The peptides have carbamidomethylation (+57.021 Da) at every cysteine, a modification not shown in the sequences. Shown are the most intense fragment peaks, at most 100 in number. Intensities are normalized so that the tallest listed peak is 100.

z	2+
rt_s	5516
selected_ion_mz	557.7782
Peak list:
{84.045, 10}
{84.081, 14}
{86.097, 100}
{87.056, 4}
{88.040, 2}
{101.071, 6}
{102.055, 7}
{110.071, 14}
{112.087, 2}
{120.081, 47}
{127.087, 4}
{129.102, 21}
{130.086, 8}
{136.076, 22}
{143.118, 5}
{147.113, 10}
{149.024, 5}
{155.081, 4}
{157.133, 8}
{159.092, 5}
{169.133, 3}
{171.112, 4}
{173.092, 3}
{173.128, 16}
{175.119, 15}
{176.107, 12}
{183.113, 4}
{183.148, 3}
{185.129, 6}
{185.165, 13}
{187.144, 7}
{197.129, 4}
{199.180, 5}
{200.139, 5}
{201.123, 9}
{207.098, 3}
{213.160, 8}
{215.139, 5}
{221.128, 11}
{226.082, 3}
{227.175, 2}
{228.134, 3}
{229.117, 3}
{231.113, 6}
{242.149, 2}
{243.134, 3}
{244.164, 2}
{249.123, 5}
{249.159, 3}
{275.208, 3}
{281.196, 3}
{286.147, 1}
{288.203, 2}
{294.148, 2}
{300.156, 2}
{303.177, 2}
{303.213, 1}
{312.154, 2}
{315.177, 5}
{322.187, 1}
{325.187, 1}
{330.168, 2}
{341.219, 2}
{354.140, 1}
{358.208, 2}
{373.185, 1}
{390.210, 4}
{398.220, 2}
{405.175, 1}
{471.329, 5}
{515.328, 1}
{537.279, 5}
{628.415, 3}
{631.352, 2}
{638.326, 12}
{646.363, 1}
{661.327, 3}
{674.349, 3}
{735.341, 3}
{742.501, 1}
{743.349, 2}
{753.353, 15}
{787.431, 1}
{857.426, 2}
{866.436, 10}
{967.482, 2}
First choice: FTIDTFSAGR (very high, 99%)
Formula: C50H75N13O16 | Calculated mass: 1113.5455 Da | Backbone bonds with an ion: 8 of 9 | Order taken from the database: A8-G9
Matched peaks: immonium L/I 86.10; immonium D 88.04; immonium R-NH3 112.09; immonium F 120.08; y(1)+ 175.12; TI-CO internal 187.14; TI-H2O internal 197.13; ID-CO internal 201.12; TI internal 215.14; a(2)+ 221.13; ID internal 229.12; b(2)-H2O+ 231.11; b(2)+ 249.12; y(3)-NH3+ 286.15; y(3)+ 303.18; TID-H2O internal 312.15; TID internal 330.17; y(4)-NH3+ 373.19; y(4)+ 390.21; y(5)+ 537.28; y(6)+ 638.33; y(7)-H2O+ 735.34; y(7)+ 753.35; y(8)+ 866.44; y(9)+ 967.48

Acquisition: The sample was obtained from Schistosoma mansoni. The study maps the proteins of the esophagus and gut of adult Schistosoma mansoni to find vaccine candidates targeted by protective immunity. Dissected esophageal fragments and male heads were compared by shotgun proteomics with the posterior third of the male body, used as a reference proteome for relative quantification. Sample details: material: male head; time: adult, 45 days after mouse infection; sex: male. The enzyme used for digestion was trypsin.